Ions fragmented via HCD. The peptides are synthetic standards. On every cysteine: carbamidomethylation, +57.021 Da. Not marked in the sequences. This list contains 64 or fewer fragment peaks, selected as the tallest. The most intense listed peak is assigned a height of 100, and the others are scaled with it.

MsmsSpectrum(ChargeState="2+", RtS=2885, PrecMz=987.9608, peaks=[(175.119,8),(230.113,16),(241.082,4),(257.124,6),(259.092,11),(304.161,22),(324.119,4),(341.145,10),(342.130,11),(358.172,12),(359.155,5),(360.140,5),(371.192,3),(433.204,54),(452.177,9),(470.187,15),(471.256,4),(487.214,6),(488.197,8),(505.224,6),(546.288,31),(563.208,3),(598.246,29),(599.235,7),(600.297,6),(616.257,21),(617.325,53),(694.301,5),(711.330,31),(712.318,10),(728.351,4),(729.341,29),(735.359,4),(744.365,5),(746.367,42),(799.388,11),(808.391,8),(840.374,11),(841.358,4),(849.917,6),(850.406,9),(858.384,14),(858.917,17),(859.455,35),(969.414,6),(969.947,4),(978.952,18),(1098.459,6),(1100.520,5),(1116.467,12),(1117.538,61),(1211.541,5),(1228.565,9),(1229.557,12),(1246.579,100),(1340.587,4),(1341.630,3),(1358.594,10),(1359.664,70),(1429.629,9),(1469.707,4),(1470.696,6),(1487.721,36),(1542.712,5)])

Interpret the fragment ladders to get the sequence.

For precursor m/z 987.9608 and charge 2+: neutral mass 1973.907 Da.

y ladder from the C-terminus, baseline water + proton = 19.018:
y1 175.119: +156.101 = R
y2 304.161: +129.042 = E
y3 433.204: +129.043 = E
y4 546.288: +113.084 = L/I
y5 617.325: +71.037 = A
y6 746.367: +129.042 = E
y7 859.455: +113.088 = L/I
y9 1117.538: +258.083 = a mass that would fit E + E
y10 1246.579: +129.041 = E
y11 1359.664: +113.085 = L/I
y12 1487.721: +128.057 = Q
How far from the last y ion to MH+? 487.19 = an unassigned stretch

b series, read from the N-terminus, starting from a proton (1.007):
b2 259.092: +258.085 = a mass that would fit E + E
b3 360.140: +101.048 = T
b4 488.197: +128.057 = Q
b5 616.257: +128.060 = Q
b6 729.341: +113.084 = L/I
b7 858.384: +129.043 = E
b9 1116.467: +258.083 = a mass that would fit E + E
b10 1229.557: +113.090 = L/I
b11 1358.594: +129.037 = E
b12 1429.629: +71.035 = A
b13 1542.712: +113.083 = L/I
Last b ion to whole peptide (MH+, less water): 414.19 = an unassigned stretch

Together the steps give [258.085]TQQLE[258.083]LEALEER, with each open stretch written as its mass. L stands for leucine or isoleucine, which have the same mass.

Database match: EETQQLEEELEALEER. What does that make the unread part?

EE accounts for the 258.085 gap (calc. 258.085).
EE accounts for the 258.083 gap (calc. 258.085).
Calculated mass 1973.907 Da; observed 1973.907 Da.

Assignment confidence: 99%
Annotation:
- 175.119: y1
- 230.113: int TQ
- 241.082: b2-H2O
- 257.124: int QQ
- 259.092: b2
- 304.161: y2
- 341.145: int ETQ-H2O
- 342.130: b3-H2O
- 358.172: int TQQ
- 359.155: int ETQ
- 360.140: b3
- 371.192: int QLE
- 433.204: y3
- 470.187: b4-H2O
- 471.256: int TQQL
- 487.214: int ETQQ
- 488.197: b4
- 546.288: y4
- 598.246: b5-H2O
- 599.235: b5-NH3
- 600.297: y5-NH3
- 616.257: b5
- 617.325: y5
- 711.330: b6-H2O
- 712.318: b6-NH3
- 728.351: y6-H2O
- 729.341: b6
- 735.359: y12-H2O²⁺
- 744.365: y12²⁺
- 746.367: y6
- 799.388: y13-H2O²⁺
- 808.391: y13²⁺
- 840.374: b7-H2O
- 841.358: b7-NH3
- 849.917: y14-H2O²⁺
- 850.406: y14-NH3²⁺
- 858.384: b7
- 858.917: y14²⁺
- 859.455: y7
- 969.414: b8-H2O
- 978.952: precursor-H2O²⁺
- 1098.459: b9-H2O
- 1100.520: y9-NH3
- 1116.467: b9
- 1117.538: y9
- 1211.541: b10-H2O
- 1228.565: y10-H2O
- 1229.557: b10
- 1246.579: y10
- 1340.587: b11-H2O
- 1358.594: b11
- 1359.664: y11
- 1429.629: b12
- 1469.707: y12-H2O
- 1470.696: y12-NH3
- 1487.721: y12
- 1542.712: b13